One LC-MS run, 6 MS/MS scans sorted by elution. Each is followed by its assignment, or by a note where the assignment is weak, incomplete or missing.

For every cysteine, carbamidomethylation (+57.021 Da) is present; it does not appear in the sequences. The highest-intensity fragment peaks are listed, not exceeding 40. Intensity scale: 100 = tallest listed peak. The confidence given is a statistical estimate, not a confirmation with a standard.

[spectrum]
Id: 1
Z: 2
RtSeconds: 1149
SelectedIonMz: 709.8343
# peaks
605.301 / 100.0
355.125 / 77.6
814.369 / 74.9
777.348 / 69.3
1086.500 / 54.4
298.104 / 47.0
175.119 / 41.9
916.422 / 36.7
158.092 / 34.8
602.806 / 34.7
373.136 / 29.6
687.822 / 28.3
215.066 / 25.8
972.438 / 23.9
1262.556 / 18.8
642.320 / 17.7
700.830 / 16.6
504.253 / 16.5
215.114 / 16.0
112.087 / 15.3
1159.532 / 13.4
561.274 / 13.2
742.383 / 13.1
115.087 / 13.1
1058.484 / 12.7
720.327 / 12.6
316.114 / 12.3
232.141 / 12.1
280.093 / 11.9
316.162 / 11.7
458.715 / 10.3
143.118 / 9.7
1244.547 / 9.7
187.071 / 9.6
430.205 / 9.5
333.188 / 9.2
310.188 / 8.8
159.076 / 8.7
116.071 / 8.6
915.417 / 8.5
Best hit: [Formyl]-GETGLRGDTGNTGR
Probability correct: 0.90
Could also be: none found
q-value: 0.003
Peaks accounted for: y6 = 605.301, b4-H2O = 355.125, b8 = 814.369, y8 = 777.348, b3-H2O = 298.104, y1 = 175.119, y9-NH3 = 916.422, y1-NH3 = 158.092, y12++ = 602.806, b4 = 373.136, b2 = 215.066, b10 = 972.438, b6 = 642.320, p-H2O++ = 700.830, y5 = 504.253, y2-NH3 = 215.114, immonium R-NH3 = 112.087, y7 = 720.327, b3 = 316.114, y2 = 232.141, y3-NH3 = 316.162, y9-NH3++ = 458.715, b13 = 1244.547, a2 = 187.071, y4-NH3 = 430.205, y3 = 333.188, int(TG) = 159.076, b9 = 915.417

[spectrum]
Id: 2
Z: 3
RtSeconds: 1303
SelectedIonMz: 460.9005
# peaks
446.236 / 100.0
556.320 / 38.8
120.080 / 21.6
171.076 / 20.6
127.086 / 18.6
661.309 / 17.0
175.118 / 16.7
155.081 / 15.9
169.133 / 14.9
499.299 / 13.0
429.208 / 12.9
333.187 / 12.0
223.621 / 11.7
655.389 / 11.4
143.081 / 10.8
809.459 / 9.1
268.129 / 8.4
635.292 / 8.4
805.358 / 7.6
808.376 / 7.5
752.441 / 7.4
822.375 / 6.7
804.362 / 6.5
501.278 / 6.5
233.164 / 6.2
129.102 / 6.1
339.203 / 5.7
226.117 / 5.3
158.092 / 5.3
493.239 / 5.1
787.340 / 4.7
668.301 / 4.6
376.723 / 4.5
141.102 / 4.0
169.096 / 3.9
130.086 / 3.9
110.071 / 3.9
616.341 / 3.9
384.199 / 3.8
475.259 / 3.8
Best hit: GPP[Oxidation]GPAGTNGIP[Oxidation]GTR
Probability correct: 0.70
Could also be: GP[Oxidation]PGPAGTNGIP[Oxidation]GTR (confidence 0.05); none of these (confidence 0.25)
The fragments leave the site open.
Peaks accounted for, taking the likeliest candidate: y4 = 446.236, int(P[Oxidation]G) = 171.076, a2 = 127.086, y1 = 175.118, b2 = 155.081, y4-NH3 = 429.208, y3 = 333.187, y4++ = 223.621, int(P[Oxidation]G-CO) = 143.081, b3 = 268.129, b10 = 822.375, b10-H2O = 804.362, int(GPA) = 226.117, y1-NH3 = 158.092, b6 = 493.239, int(PA-CO) = 141.102, int(PA) = 169.096, y6 = 616.341

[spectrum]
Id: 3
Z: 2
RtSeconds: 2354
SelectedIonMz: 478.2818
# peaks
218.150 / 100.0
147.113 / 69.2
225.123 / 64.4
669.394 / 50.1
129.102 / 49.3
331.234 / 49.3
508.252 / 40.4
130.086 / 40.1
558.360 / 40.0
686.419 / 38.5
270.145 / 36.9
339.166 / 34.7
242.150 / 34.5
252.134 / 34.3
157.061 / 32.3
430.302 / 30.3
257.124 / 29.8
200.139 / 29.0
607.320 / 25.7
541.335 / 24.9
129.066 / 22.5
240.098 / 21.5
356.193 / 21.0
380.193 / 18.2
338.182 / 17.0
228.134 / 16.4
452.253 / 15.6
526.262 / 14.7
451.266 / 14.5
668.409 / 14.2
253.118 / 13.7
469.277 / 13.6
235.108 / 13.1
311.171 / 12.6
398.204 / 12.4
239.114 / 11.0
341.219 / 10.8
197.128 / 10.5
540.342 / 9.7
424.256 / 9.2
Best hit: [Formyl]-QLQQVIAK
Probability correct: 0.90
Could also be: none found
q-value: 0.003
Peaks accounted for: y2 = 218.150, y1 = 147.113, y6-NH3 = 669.394, y1-H2O = 129.102, y3 = 331.234, b4-H2O = 508.252, y1-NH3 = 130.086, y5 = 558.360, y6 = 686.419, b2 = 270.145, a2 = 242.150, b2-H2O = 252.134, b1 = 157.061, y4 = 430.302, int(QQ) = 257.124, y2-H2O = 200.139, b5-H2O = 607.320, y5-NH3 = 541.335, a1 = 129.066, int(QQV) = 356.193, b3-H2O = 380.193, int(QV) = 228.134, b4 = 526.262, b2-NH3 = 253.118, p-H2O++ = 469.277, b3 = 398.204, int(QVI) = 341.219

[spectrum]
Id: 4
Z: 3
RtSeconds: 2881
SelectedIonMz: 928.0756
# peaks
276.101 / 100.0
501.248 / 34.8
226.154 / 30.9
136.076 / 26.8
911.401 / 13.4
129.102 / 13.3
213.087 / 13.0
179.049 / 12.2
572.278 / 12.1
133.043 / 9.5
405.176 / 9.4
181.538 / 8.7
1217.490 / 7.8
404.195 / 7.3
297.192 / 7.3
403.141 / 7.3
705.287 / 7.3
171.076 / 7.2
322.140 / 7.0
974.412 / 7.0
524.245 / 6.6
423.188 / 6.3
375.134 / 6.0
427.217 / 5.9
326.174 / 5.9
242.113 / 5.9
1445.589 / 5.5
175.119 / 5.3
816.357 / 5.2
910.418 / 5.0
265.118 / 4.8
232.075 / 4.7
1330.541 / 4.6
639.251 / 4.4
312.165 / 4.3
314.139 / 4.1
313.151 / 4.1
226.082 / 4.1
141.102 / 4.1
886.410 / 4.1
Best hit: TGYTPDITGTACVDLNECNQAPKPC
Probability correct: 0.90
Could also be: none found
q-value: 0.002
Peaks accounted for: y2 = 276.101, y4 = 501.248, int(PK) = 226.154, immonium Y = 136.076, int(PD) = 213.087, y1 = 179.049, y5 = 572.278, immonium C(cam) = 133.043, b4-H2O = 405.176, y10 = 1217.490, y3 = 404.195, int(APK) = 297.192, int(CNQ) = 403.141, b3 = 322.140, y8 = 974.412, b4 = 423.188, int(CVD) = 375.134, int(TPDI) = 427.217, y12 = 1445.589, int(YT) = 265.118, int(AC) = 232.075

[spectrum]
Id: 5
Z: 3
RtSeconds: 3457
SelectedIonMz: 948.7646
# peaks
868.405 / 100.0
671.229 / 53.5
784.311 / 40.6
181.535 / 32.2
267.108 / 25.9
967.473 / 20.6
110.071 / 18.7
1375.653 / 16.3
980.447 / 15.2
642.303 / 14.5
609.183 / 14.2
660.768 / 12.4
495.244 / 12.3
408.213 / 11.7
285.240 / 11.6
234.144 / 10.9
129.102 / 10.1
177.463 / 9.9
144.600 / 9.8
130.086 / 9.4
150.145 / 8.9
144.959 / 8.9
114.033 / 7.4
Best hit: [Formyl]-THSDSDILTNIEDPSSHVPEFSSSSK
Probability correct: 0.40
Could also be: none of these (confidence 0.60)
Peaks accounted for: y8 = 868.405, b6 = 671.229, b7 = 784.311, b2 = 267.108, y9 = 967.473, immonium H = 110.071, y13 = 1375.653, b9-H2O = 980.447, y6 = 642.303, y5 = 495.244, y4 = 408.213, y2 = 234.144, y1-H2O = 129.102, y1-NH3 = 130.086

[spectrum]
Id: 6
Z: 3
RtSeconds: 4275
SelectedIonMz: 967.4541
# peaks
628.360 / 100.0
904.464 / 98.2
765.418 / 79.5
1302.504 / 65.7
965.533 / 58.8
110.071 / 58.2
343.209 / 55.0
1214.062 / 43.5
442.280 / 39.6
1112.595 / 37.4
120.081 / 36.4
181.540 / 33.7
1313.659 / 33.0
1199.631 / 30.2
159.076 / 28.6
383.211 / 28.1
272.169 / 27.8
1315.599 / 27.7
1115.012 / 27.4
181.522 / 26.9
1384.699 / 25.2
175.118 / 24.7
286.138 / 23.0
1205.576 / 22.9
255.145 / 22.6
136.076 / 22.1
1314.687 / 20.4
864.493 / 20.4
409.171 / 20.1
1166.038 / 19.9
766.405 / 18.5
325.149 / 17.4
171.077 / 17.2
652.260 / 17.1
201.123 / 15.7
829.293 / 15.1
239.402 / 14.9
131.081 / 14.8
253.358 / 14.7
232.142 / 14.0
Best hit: TGLDSPTGFDSSDITANSFTVHWVAPR with a sodium ion in place of a proton (+21.982 Da); the site is not settled
Probability correct: 0.90
Could also be: none found
Peaks accounted for: y5 = 628.360, y6 = 765.418, b13 = 1302.504, y8 = 965.533, immonium H = 110.071, y3 = 343.209, y22++ = 1214.062, y4 = 442.280, y9 = 1112.595, immonium F = 120.081, y11 = 1313.659, y10 = 1199.631, b2 = 159.076, y6++ = 383.211, y2 = 272.169, y20++ = 1115.012, y12 = 1384.699, y1 = 175.118, int(GLD) = 286.138, y22-NH3++ = 1205.576, y2-NH3 = 255.145, y7 = 864.493, int(TV) = 201.123, a2 = 131.081

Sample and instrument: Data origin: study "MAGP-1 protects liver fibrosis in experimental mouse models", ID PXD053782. This sample is of Mus musculus origin. Sample conditions: material: liver extracellular matrix scaffold; genotype: wild type (Mfap2+/+ littermate); treatment: carbon tetrachloride (CCl4) injection; time: 8 weeks of CCl4; extract: decellularized insoluble matrix, in-solution digest. The digesting enzyme was trypsin. The fragmentation method was HCD, and the measurements were made on LTQ Orbitrap Elite.